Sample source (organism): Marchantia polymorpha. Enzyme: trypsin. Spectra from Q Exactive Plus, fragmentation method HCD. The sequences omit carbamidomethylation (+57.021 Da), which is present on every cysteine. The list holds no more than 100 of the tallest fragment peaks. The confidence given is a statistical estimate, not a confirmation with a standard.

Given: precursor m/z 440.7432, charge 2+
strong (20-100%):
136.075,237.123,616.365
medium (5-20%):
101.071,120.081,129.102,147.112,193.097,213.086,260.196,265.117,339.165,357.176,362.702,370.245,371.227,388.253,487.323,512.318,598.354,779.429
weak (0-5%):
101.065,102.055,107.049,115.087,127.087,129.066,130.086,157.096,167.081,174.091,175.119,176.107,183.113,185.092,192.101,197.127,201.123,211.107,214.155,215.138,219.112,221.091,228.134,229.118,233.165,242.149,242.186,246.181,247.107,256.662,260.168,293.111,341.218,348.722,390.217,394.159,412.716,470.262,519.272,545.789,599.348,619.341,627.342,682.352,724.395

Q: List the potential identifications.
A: TYEVQLK (prob. 0.99)

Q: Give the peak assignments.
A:
147.11  y1
260.20  y2
388.25  y3
487.32  y4
616.37  y5
779.43  y6
390.22  y6^2
265.12  b2
394.16  b3
129.10  y1-H2O
130.09  y1-NH3
242.19  y2-H2O
370.25  y3-H2O
371.23  y3-NH3
598.35  y5-H2O
247.11  b2-H2O
237.12  a2
201.12  internal EV-CO
211.11  internal EV-H2O
214.16  internal QL-CO
228.13  internal VQ
229.12  internal EV
242.15  internal QL
293.11  internal YE
339.17  internal EVQ-H2O
341.22  internal VQL
357.18  internal EVQ
470.26  internal EVQL
101.07  immonium Q
102.06  immonium E
136.08  immonium Y